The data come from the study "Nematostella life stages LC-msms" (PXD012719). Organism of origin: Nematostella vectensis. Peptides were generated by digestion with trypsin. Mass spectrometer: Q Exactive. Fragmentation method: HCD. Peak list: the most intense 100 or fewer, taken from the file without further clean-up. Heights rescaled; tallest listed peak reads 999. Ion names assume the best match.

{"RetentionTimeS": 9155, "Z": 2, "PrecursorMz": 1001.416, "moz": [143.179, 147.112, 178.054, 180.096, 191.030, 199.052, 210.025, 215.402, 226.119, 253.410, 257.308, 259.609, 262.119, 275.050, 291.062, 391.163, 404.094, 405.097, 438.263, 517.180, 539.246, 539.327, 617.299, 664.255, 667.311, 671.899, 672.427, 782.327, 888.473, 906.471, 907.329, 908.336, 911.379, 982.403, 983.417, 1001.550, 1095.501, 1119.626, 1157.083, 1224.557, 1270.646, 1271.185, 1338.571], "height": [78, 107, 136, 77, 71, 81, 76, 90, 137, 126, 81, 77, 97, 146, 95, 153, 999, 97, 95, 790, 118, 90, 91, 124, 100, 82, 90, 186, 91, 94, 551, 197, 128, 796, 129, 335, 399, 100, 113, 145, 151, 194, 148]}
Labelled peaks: 147.112 -> y1; 539.246 -> y4; 667.311 -> y5; 782.327 -> y6; 911.379 -> y7; 982.403 -> y8; 1095.501 -> y9; 1224.557 -> y10; 1338.571 -> y11; 275.050 -> b2; 404.094 -> b3; 517.180 -> b4; 664.255 -> b5; 907.329 -> b7; 262.119 -> internal-FN; 391.163 -> internal-FNE; 405.097 -> b3 isotope; 908.336 -> b7 isotope
What it could be:
1. C[+39.9949]MELFNEIAEDQDNYK	0.75